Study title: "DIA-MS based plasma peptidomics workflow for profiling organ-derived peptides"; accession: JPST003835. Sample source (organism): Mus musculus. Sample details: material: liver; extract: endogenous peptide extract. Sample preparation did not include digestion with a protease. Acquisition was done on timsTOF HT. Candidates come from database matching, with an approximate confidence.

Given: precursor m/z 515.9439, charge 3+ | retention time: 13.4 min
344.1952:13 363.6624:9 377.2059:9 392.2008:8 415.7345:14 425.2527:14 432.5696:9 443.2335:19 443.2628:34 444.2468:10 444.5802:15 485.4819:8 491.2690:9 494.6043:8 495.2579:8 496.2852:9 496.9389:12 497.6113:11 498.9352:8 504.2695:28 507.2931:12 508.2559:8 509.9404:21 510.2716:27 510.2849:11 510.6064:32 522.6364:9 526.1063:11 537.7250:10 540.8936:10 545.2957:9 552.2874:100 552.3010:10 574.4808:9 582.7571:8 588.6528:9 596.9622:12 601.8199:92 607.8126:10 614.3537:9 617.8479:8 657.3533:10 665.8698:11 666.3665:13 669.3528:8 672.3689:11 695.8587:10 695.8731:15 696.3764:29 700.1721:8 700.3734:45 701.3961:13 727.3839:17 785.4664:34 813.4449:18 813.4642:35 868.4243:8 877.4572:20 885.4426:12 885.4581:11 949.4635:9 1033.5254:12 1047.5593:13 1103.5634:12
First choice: GSAKVAFSAIRSTNH (99%)
Precursor error: +2.5 ppm
Explained intensity: 49%
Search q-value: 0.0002
Protein: Cerebellin-1 (Cbln1, Q9R171)
Protein positions: 58-72
Observed mass: 1544.810 Da
Stretches of unproven order: A6-F7, S8-A9, I10-N14
Fragment ions:
b4 344.1952
b5-18 425.2527
y8^2 443.2335
b5 443.2628
y12^3 444.2468
y12^3+i 444.5802
b6-18 496.2852
y14^3 496.9389
y9-17^2 508.2559
precursor-18^3 509.9404
precursor-17^3 510.2716
precursor-17^3+i 510.6064
y10^2 552.2874
y11^2 601.8199
y12-17^2 657.3533
y12^2 665.8698
y12^2+i 666.3665
b14^2 695.8731
y13^2 701.3961
y6 727.3839
y8-17 868.4243
y8 885.4581
y10 1103.5634